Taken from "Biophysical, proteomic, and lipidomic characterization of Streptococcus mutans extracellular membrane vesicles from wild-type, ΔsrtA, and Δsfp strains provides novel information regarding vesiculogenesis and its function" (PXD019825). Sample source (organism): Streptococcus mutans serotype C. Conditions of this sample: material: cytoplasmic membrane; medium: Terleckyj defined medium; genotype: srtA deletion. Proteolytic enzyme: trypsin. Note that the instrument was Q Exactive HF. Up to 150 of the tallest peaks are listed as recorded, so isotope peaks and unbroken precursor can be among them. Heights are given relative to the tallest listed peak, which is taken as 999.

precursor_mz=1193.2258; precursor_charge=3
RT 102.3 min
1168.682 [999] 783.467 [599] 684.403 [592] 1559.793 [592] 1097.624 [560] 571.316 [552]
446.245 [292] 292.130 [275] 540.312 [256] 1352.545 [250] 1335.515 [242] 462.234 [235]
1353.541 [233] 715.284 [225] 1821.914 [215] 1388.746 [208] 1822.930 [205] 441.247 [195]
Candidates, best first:
1. QMGQTGGSYENQAYQIDFGNGYASNIVINNVPK: very likely, 90%
Modifications: none
Elemental formula: C155H233N43O53S
Calculated monoisotopic mass: 3576.6580 Da
Precursor error: -0.7 ppm
Cleavages seen: 8 of 32
Measured neutral mass: 3576.656 Da
Order not shown by the fragments: Q1-A13, Y14-I16, D17-F18, G19-N20, G21-A23, S24-I26, N29-K33
Ion assignments:
y7 783.47
y6 684.40
y15 1559.79
y10 1097.62
y5 571.32
y10-H2O^2+ 540.31
b13 1352.55
b13-NH3 1335.52
b13 M+1 1353.54
y17 1821.91
y13 1388.75
y17 M+1 1822.93